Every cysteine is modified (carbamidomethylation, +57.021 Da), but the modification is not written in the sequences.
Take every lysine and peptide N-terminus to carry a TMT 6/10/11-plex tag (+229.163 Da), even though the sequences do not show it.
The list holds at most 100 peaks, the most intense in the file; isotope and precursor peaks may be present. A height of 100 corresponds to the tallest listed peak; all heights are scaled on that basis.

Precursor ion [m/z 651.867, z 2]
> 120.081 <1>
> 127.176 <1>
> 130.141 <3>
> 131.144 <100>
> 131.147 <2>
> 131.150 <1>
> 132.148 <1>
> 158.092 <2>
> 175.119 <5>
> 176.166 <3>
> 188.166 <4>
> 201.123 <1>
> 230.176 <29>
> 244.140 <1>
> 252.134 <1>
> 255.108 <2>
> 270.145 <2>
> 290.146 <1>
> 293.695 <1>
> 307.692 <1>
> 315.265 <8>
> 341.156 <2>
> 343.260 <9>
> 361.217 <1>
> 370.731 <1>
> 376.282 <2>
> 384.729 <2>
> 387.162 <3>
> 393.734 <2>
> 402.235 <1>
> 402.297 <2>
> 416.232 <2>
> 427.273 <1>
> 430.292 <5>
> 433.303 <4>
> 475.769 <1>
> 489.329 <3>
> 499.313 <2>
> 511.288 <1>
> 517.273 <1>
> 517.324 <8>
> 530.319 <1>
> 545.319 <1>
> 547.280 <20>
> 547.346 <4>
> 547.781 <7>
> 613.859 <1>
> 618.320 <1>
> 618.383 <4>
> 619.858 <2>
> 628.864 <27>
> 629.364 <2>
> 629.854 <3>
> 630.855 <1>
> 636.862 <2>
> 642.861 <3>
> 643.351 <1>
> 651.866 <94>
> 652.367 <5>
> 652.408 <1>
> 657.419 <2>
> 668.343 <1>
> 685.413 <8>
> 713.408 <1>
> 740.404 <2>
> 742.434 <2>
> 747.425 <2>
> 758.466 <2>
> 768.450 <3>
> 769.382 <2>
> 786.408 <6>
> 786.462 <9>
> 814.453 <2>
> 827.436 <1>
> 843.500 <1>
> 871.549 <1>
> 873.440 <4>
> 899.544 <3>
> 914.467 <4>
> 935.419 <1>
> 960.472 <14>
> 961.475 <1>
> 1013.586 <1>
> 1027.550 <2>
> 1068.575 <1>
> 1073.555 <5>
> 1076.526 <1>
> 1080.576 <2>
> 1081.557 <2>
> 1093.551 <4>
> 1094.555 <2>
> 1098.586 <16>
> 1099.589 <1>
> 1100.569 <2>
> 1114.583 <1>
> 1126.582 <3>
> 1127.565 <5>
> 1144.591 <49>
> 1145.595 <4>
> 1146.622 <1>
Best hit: LSSPATLNS[Formyl]R
Match confidence: 0.90
Mods: formylation on S9 | Theoretical neutral mass: 1301.7142 Da | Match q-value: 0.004 | Source protein: Trypsin (P00761) | Location: 98-107 | Order not shown by the fragments: P4-A5
Interpreted peaks: 130.14 is reporter; 131.14 is reporter; 131.15 is reporter; 131.15 is reporter; 132.15 is reporter 13C; 158.09 is y1-NH3; 175.12 is y1; 252.13 is internal PAT-H2O; 270.15 is internal PAT; 290.15 is y2; 343.26 is b1; 387.16 is y3-NH3; 402.30 is a2; 430.29 is b2; 489.33 is a3; 499.31 is b3-H2O; 517.27 is y4; 517.32 is b3; 618.32 is y5; 642.86 is precursor-H2O++; 643.35 is precursor-NH3++; 651.87 is precursor++; 652.37 is precursor++ 13C; 685.41 is b5; 768.45 is b6-H2O; 769.38 is y7-NH3; 786.41 is y7; 786.46 is b6; 871.55 is a7; 873.44 is y8; 899.54 is b7; 960.47 is y9; 961.48 is y9 13C; 1013.59 is b8

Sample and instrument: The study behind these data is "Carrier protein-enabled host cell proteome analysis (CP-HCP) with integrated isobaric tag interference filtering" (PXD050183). Origin (species): Escherichia coli. The sample: strain: DH5-alpha; material: cell lysate digest; medium: LB broth. Digestion: trypsin. Peptides were fragmented with HCD and the spectra were recorded on Orbitrap Fusion.